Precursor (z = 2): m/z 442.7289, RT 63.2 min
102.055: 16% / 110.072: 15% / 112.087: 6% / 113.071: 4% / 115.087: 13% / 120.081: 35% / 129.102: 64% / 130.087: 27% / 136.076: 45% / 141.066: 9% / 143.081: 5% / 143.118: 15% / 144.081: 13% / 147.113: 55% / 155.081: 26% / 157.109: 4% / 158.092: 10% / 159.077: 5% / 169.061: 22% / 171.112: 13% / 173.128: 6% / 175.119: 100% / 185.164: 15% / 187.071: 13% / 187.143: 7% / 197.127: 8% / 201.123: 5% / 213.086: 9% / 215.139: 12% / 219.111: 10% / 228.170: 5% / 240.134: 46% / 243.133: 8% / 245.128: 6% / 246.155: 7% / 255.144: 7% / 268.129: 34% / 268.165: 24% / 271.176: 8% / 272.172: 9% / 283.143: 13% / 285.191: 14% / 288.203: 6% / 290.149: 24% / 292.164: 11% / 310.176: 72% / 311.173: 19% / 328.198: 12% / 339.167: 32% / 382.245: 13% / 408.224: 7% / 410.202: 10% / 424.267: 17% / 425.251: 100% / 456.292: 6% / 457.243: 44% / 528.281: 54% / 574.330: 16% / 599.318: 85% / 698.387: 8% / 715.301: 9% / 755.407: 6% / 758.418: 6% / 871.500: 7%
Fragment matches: y5 599.318, y2 310.176, y1-H2O 129.102, y1 147.113, y4 528.281, imm Y 136.076, y3 457.243, imm F 120.081, b3-H2O 268.129, b4-H2O 339.167, y1-NH3 130.087, int(AAF) 290.149, b2-H2O 169.061, a1 102.055, int(VA-CO) 143.118, b2 187.071, int(VA) 171.112, int(AA-CO) 115.087, y2-H2O 292.164, b5-H2O 410.202, int(AF) 219.111, y6 698.387, y7 755.407, int(AA) 143.081, a2 159.077
Suggested sequence: EGVAAFYK
P(correct): 99%
Alternatives: nothing close
Mods: none; Molecular formula: C42H61N9O12; Calculated mass: 883.4440 Da; Precursor mass error: -0.8 ppm; Backbone bonds with an ion: 7 of 7; Source protein: Mitochondrial adenyl nucleotide antiporter SLC25A25 (Slc25a25, A2ASZ8); Species: Mus musculus; Stretches of unproven order: none

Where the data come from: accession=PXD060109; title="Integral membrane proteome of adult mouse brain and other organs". Sample: Mus musculus. Recorded for this sample: genotype: wild type; material: forebrain; extract: integral membrane fraction (carbonate-extracted); time: adult. Digestion: trypsin.